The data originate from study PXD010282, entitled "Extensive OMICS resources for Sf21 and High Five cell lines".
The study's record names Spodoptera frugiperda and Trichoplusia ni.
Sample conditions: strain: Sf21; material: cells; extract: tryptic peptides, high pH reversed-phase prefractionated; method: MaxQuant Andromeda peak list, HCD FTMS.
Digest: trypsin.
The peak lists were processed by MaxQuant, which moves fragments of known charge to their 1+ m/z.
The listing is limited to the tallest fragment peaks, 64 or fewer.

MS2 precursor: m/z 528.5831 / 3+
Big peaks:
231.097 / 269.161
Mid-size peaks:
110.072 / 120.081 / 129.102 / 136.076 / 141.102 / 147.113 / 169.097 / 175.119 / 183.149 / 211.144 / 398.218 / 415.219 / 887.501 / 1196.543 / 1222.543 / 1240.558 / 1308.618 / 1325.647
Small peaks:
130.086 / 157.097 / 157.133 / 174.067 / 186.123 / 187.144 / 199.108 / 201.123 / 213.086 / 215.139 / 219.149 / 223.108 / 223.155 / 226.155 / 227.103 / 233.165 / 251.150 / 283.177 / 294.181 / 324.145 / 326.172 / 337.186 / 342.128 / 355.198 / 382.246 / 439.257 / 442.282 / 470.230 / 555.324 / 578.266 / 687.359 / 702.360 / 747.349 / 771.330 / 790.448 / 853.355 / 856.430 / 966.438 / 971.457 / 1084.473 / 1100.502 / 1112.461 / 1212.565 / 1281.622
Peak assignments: 231.097 [y(2) +PD] | 226.155 [b(2) +KP] | 355.198 [b(3) +E] | 771.330 [b(6) +DWD] | 1240.558 [b(10)] | 213.086 [y(2)-H2O] | 326.172 [y(3)-H2O] | 337.186 [b(3)-H2O] | 169.097 [b(3)-H2O^2+] | 227.103 [b(4)-NH3^2+] | 1222.543 [b(10)-H2O] | 1212.565 [a(10)] | 342.128 [internal PED]
Sequence: KPEDWDDRPTIPD
Certainty: high, 99%
Molecular formula: C69H102N18O25 | Monoisotopic mass: 1582.7264 Da | Error: +0.7 ppm | Share of listed intensity explained: 25% | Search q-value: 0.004 | Precursor neutral mass: 1582.727 Da | Cleavage: one end was not made by the enzyme